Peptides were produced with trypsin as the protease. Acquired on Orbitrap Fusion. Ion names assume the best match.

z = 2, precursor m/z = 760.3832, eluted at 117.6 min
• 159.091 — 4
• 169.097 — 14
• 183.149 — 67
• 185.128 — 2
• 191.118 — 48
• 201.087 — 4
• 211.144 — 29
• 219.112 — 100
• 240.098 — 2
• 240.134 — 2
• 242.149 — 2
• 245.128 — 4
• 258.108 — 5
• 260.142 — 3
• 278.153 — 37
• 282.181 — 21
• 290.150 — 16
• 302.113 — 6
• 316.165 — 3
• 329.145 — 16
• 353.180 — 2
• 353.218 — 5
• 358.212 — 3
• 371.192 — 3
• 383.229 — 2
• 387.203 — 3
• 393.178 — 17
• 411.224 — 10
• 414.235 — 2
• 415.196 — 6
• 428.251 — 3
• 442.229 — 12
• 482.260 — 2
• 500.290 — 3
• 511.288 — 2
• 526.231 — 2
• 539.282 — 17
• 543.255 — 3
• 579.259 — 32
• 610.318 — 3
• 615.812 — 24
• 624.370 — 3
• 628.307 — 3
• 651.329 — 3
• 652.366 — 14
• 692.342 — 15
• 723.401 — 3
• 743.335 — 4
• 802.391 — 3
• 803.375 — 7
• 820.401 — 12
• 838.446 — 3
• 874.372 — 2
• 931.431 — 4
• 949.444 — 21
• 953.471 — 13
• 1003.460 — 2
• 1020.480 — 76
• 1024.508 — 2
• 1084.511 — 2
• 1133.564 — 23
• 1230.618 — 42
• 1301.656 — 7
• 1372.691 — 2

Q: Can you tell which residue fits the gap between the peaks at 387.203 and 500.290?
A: The distance between the peaks is 113.087, which fits the residue mass of leucine or isoleucine (L/I), 113.084.

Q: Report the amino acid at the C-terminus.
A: Lysine (K)

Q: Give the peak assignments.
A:
  278.15 y2
  393.18 y3
  579.26 y4
  692.34 y5
  820.40 y6
  949.44 y7
  1020.48 y8
  1133.56 y9
  1230.62 y10
  615.81 y10^2
  1301.66 y11
  651.33 y11^2
  1372.69 y12
  219.11 b2
  290.15 b3
  387.20 b4
  500.29 b5
  260.14 y2-H2O
  802.39 y6-H2O
  803.38 y6-NH3
  931.43 y7-H2O
  1003.46 y8-NH3
  191.12 a2
  169.10 int. AP
  183.15 int. PI-CO
  185.13 int. IA
  201.09 int. AE
  211.14 int. PI
  240.10 int. EQ-H2O
  240.13 int. AAP
  242.15 int. QI
  258.11 int. EQ
  282.18 int. API
  302.11 int. WD
  329.15 int. AEQ
  353.18 int. EQI-H2O
  353.22 int. AAPI
  371.19 int. EQI
  411.22 int. PIAE
  415.20 int. IWD
  442.23 int. IAEQ
  539.28 int. PIAEQ
  543.26 int. QIWD
  652.37 int. PIAEQI
  159.09 imm(W)

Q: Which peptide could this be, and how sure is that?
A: FAAPIAEQIWDMK, 0.99

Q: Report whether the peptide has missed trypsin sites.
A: Count: 0.

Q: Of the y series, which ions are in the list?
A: y2, y3, y4, y5, y6, y7, y8, y9, y10, y11 and y12.

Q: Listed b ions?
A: b2, b3, b4 and b5.